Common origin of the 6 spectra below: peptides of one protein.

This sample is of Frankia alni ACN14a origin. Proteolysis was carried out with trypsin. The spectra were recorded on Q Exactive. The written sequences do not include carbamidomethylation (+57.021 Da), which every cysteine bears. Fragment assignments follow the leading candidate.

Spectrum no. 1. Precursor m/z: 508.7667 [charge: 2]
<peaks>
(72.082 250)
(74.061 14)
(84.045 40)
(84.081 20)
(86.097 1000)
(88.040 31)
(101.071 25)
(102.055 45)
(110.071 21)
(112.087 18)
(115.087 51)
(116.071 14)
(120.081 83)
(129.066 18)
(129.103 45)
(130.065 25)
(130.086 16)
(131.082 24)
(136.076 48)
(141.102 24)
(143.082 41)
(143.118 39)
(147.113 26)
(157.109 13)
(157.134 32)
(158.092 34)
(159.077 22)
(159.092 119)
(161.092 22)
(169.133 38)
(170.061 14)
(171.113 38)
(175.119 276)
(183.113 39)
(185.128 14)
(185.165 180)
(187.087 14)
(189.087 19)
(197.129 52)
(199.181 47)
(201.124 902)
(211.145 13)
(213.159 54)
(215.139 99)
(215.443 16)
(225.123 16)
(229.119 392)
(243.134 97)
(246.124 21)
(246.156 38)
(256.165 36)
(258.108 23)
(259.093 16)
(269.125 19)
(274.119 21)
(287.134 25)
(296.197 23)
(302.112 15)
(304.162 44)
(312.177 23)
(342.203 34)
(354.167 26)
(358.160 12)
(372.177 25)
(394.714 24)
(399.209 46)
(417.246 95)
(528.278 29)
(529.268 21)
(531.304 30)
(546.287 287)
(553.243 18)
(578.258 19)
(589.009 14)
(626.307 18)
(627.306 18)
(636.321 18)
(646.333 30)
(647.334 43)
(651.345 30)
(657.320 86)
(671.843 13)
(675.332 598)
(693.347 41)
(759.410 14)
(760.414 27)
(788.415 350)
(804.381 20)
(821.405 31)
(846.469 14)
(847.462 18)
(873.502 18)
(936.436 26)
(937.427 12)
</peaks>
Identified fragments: 175.12 = y_1, 304.16 = y_2, 417.25 = y_3, 546.29 = y_4, 675.33 = y_5, 788.42 = y_6, 394.71 = y_6++, 229.12 = b_2, 342.20 = b_3, 157.11 = y_1-H2O, 158.09 = y_1-NH3, 287.13 = y_2-NH3, 528.28 = y_4-H2O, 657.32 = y_5-H2O, 88.04 = a_1, 201.12 = a_2, 215.14 = internal IE-CO, 225.12 = internal IE-H2O, 243.13 = internal IE, 259.09 = internal EE, 354.17 = internal IEE-H2O, 372.18 = internal IEE, 84.05 = imm E-H2O, 86.10 = imm L/I, 102.06 = imm E, 112.09 = imm R-NH3
Peptide: DLIEELER, confident, 99%
Likely interfering peptide: VLTSWDQFFSHR (3+, m/z 508.25): 213.16 = b_2, 312.18 = y_2, 399.21 = y_3, 693.35 = y_5, 821.41 = y_6, 936.44 = y_7

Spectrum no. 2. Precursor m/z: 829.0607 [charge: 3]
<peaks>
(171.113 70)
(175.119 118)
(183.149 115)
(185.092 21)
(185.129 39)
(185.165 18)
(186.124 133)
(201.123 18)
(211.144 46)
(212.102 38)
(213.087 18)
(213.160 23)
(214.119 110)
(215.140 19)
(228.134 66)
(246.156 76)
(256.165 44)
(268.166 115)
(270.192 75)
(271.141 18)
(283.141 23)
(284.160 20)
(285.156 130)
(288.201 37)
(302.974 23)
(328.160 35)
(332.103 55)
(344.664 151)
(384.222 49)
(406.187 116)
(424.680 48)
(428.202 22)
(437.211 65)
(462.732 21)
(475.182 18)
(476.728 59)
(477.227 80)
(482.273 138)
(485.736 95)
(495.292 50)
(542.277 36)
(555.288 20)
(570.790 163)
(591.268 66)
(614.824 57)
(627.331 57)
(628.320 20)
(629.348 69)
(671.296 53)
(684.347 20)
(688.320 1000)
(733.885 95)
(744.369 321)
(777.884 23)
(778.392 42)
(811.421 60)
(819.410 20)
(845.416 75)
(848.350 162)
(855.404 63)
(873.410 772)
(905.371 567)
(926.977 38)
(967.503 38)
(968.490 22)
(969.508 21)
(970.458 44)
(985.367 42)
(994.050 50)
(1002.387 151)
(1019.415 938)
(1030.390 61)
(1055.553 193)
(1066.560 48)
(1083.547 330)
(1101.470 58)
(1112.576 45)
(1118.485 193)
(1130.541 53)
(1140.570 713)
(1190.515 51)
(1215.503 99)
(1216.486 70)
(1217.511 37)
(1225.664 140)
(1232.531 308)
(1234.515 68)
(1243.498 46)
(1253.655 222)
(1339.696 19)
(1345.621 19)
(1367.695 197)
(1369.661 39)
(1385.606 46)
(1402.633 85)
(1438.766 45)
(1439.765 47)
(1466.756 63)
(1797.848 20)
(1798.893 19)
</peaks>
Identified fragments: 175.12 = y_1, 246.16 = y_2, 406.19 = y_3, 477.23 = y_4, 591.27 = y_5, 688.32 = y_6, 344.66 = y_6++, 848.35 = y_7, 424.68 = y_7++, 905.37 = y_8, 1019.42 = y_9, 1118.49 = y_10, 1232.53 = y_11, 1345.62 = y_12, 1402.63 = y_13, 270.19 = b_2, 482.27 = b_4, 629.35 = b_5, 744.37 = b_6, 873.41 = b_7, 437.21 = b_7++, 970.46 = b_8, 485.74 = b_8++, 1083.55 = b_9, 542.28 = b_9++, 1140.57 = b_10, 570.79 = b_10++, 1253.66 = b_11, 627.33 = b_11++, 1367.70 = b_12, 684.35 = b_12++, 1466.76 = b_13, 733.89 = b_13++, 819.41 = b_15++, 1797.85 = b_16, 671.30 = y_6-NH3, 1002.39 = y_9-NH3, 1215.50 = y_11-NH3, 1385.61 = y_13-NH3, 855.40 = b_7-H2O, 428.20 = b_7-H2O++, 476.73 = b_8-H2O++, 845.42 = a_7, 1055.55 = a_9, 1112.58 = a_10, 1225.66 = a_11, 1339.70 = a_12, 1438.77 = a_13, 171.11 = internal IG, 183.15 = internal LP-CO, 185.09 = internal PD-CO, 186.12 = internal NV-CO, 211.14 = internal LP, 212.10 = internal PN, 213.09 = internal PD, 214.12 = internal NV, 228.13 = internal IN, 268.17 = internal PIG, 271.14 = internal VNG, 283.14 = internal PNA, 285.16 = internal GIN, 328.16 = internal NVN, 332.10 = internal NGC, 384.22 = internal GINV, 475.18 = internal PDFD, 495.29 = internal PIGIN, 1439.77 = a_13 M+1
Peptide: RLPDFDEPIGINVNGCPNACAR, confident, 99%

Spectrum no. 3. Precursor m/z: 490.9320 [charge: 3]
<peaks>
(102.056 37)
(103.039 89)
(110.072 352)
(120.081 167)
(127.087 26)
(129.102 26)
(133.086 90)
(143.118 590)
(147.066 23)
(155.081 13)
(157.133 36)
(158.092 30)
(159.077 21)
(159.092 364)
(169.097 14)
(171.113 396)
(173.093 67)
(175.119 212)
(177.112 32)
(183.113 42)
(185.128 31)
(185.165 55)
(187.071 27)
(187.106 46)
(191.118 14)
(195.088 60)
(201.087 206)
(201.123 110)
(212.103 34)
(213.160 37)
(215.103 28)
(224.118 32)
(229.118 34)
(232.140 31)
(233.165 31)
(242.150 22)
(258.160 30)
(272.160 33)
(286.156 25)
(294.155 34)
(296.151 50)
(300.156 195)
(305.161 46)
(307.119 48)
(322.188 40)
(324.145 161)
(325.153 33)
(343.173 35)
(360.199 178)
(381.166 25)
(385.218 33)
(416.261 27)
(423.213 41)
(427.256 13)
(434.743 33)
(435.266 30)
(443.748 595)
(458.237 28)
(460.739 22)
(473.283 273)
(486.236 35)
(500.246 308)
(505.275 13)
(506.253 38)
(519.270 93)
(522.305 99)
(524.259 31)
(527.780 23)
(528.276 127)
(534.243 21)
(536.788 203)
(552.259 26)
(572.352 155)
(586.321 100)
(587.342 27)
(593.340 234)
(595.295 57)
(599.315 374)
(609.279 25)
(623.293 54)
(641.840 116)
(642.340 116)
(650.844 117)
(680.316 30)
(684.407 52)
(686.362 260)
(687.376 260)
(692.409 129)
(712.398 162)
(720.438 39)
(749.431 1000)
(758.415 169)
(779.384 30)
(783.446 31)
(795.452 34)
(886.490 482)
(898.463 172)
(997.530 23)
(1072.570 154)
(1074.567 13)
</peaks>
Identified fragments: 175.12 = y_1, 322.19 = y_2, 522.31 = y_4, 593.34 = y_5, 692.41 = y_6, 749.43 = y_7, 886.49 = y_8, 443.75 = y_8++, 1072.57 = y_9, 536.79 = y_9++, 586.32 = y_10++, 650.84 = y_11++, 686.36 = y_12++, 171.11 = b_2, 300.16 = b_3, 779.38 = b_7, 158.09 = y_1-NH3, 305.16 = y_2-NH3, 505.28 = y_4-NH3, 434.74 = y_8-H2O++, 527.78 = y_9-H2O++, 528.28 = y_9-NH3++, 641.84 = y_11-H2O++, 143.12 = a_2, 272.16 = a_3, 159.08 = internal AS, 173.09 = internal AE-CO, 183.11 = internal SL-H2O, 195.09 = internal HG, 201.09 = internal AE, 201.12 = internal SL, 229.12 = internal EV, 258.16 = internal VW-CO, 286.16 = internal VW, 294.16 = internal HGV, 296.15 = internal WH-CO, 324.15 = internal WH, 381.17 = internal WHG, 423.21 = internal VWH, 486.24 = internal AEVW, 552.26 = internal EVWH, 102.06 = imm E, 110.07 = imm H, 120.08 = imm F, 159.09 = imm W, 642.34 = y_11-H2O++ M+1
Peptide: VAEVWHGVASLFR, confident, 99%
Likely interfering peptide: RIDDVLADVIQRG (3+, m/z 490.61): 232.14 = y_2, 360.20 = y_3, 385.22 = b_3, 473.28 = y_4, 500.25 = b_4, 572.35 = y_5, 599.32 = b_5, 687.38 = y_6, 712.40 = b_6, 758.42 = y_7, 898.46 = b_8, 997.53 = b_9

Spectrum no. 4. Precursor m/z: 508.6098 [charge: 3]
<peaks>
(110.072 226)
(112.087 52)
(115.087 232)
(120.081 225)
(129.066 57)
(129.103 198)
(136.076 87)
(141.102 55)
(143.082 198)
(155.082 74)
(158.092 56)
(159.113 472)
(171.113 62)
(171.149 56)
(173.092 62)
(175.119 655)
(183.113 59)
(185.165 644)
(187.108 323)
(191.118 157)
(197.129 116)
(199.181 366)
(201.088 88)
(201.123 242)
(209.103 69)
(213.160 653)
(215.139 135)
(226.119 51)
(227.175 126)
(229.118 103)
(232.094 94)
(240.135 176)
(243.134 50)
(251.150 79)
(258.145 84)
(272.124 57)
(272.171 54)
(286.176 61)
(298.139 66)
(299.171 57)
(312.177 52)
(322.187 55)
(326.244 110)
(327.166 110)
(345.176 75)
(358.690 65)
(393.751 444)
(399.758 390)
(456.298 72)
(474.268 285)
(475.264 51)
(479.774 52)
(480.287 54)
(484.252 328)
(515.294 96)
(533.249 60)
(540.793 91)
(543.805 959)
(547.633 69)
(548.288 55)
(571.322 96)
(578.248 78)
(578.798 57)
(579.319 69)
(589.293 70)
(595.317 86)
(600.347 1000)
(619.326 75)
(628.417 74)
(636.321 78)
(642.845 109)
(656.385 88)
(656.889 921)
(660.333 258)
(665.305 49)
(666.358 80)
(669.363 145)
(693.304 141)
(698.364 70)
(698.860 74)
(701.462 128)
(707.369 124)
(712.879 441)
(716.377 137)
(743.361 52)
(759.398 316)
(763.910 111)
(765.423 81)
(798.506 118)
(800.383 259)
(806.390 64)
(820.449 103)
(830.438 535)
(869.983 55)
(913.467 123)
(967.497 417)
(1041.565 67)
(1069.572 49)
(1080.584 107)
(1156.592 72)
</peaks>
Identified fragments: 175.12 = y_1, 474.27 = y_4, 589.29 = y_5, 660.33 = y_6, 759.40 = y_7, 830.44 = y_8, 967.50 = y_9, 484.25 = y_9++, 1080.58 = y_10, 540.79 = y_10++, 669.36 = y_13++, 712.88 = y_14++, 187.11 = b_2, 765.42 = b_8, 158.09 = y_1-NH3, 226.12 = b_3-H2O, 666.36 = b_14-H2O++, 159.11 = a_2, 232.09 = internal SGS, 240.14 = internal GSI-H2O, 258.15 = internal GSI, 322.19 = internal LHA, 345.18 = internal SGSI, 110.07 = imm H, 112.09 = imm R-NH3
Peptide: VSGSILHAVADLADR, confident, 99%

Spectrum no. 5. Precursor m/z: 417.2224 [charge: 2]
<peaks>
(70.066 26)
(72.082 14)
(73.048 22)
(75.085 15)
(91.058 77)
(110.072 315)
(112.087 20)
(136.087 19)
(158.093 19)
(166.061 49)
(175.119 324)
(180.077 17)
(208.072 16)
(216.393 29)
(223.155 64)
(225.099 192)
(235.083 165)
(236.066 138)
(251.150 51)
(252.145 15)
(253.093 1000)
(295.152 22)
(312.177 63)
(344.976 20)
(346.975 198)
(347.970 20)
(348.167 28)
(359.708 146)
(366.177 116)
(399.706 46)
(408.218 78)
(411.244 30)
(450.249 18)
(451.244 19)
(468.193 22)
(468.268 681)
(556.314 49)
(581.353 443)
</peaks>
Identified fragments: 175.12 = y_1, 312.18 = y_2, 411.24 = y_3, 468.27 = y_4, 581.35 = y_5, 359.71 = y_6++, 253.09 = b_2, 366.18 = b_3, 158.09 = y_1-NH3, 295.15 = y_2-NH3, 451.24 = y_4-NH3, 235.08 = b_2-H2O, 348.17 = b_3-H2O, 225.10 = a_2, 408.22 = p-H2O++, 223.16 = internal HI-CO, 251.15 = internal HI, 72.08 = imm V, 110.07 = imm H, 112.09 = imm R-NH3
Peptide: DHIGVHR, confident, 99%

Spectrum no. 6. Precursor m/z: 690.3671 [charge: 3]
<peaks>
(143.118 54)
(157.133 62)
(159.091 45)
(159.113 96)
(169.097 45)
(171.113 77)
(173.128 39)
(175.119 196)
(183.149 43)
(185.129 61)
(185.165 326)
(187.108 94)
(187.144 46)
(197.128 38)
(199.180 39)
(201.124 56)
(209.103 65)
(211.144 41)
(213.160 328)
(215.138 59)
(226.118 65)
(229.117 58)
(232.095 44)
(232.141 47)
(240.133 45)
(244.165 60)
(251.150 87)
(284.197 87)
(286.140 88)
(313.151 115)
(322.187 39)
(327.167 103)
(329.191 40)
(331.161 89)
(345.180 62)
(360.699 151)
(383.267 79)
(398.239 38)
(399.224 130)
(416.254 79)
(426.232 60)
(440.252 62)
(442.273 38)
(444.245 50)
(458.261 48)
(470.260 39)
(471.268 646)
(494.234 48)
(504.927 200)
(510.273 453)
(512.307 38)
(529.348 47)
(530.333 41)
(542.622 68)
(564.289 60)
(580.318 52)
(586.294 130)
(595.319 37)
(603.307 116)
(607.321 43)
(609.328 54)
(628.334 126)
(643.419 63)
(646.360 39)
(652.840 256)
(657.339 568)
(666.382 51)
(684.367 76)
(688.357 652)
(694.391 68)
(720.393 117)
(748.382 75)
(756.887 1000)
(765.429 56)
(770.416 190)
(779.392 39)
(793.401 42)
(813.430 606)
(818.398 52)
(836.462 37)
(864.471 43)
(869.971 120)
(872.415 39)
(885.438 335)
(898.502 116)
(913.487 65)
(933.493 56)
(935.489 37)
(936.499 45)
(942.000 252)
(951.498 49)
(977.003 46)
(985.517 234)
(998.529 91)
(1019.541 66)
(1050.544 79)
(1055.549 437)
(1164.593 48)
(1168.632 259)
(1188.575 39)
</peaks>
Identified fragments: 175.12 = y_1, 232.14 = y_2, 564.29 = y_5, 720.39 = y_6, 360.70 = y_6++, 1019.54 = y_9, 510.27 = y_9++, 603.31 = y_11++, 652.84 = y_12++, 688.36 = y_13++, 756.89 = y_14++, 813.43 = y_15++, 869.97 = y_16++, 913.49 = y_17++, 609.33 = y_17+++, 942.00 = y_18++, 628.33 = y_18+++, 985.52 = y_19++, 187.11 = b_2, 331.16 = b_4, 444.25 = b_5, 694.39 = b_7, 765.43 = b_8, 818.40 = y_7-NH3, 1188.58 = y_11-NH3, 748.38 = y_14-NH3++, 933.49 = y_18-NH3++, 977.00 = y_19-NH3++, 169.10 = b_2-H2O, 226.12 = b_3-H2O, 313.15 = b_4-H2O, 426.23 = b_5-H2O, 159.11 = a_2, 416.25 = a_5, 684.37 = p-H2O+++, 143.12 = internal AV-CO, 157.13 = internal LA-CO, 171.11 = internal AV, 173.13 = internal SI-CO, 185.13 = internal LA, 201.12 = internal SI, 209.10 = internal HA, 229.12 = internal DL, 232.10 = internal SGS, 251.15 = internal LH, 286.14 = internal VAD, 322.19 = internal LHA, 399.22 = internal VADL
Peptide: VSGSILHAVADLADRFGQGR, confident, 99%

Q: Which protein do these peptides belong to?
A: assimilatory sulfite reductase (ferredoxin) (FRAAL1017, Q0RRY3).

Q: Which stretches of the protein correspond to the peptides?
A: VAEVWHGVASLFR (275-287), DHIGVHR (340-346), VSGSILHAVADLADR (363-377), VSGSILHAVADLADRFGQGR (363-382), DLIEELER (446-453), RLPDFDEPIGINVNGCPNACAR (454-475).

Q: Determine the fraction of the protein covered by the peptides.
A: Out of 599 residues, 70; that is 12%.